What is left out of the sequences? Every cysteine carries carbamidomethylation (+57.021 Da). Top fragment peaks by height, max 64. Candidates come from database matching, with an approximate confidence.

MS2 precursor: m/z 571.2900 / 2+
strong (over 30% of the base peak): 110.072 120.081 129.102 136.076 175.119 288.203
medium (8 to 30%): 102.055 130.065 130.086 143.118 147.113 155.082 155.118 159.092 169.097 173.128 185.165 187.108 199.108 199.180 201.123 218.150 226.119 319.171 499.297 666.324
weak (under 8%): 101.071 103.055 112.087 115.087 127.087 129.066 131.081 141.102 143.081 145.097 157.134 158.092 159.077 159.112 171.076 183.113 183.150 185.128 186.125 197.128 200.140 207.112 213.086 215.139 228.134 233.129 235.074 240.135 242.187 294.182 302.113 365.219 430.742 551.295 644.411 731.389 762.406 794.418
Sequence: M(ox)SLKDWFAK (prob. 0.99)
Mods: oxidation on M1
Monoisotopic mass: 1140.5638 Da
Matched intensity: 41%
Source protein: Transcription elongation factor SPT5 (SUPT5H, O00267)
Position in protein: 320-328
Observed mass: 1140.565 Da
Assignments: 120.081 = F immonium, 129.102 = y1-H2O, 130.086 = y1-NH3, 147.113 = y1, 159.092 = W immonium, 171.076 = b2-CH4SO, 200.140 = y2-H2O, 201.123 = y2-NH3, 218.150 = y2, 235.074 = b2, 365.219 = y3, 551.295 = y4, 666.324 = y5, 794.418 = y6

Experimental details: The sample was obtained from Homo sapiens. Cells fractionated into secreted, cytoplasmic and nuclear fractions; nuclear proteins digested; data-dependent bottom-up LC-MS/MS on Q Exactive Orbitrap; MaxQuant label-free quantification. Digestion: trypsin. Which fragmentation method? HCD.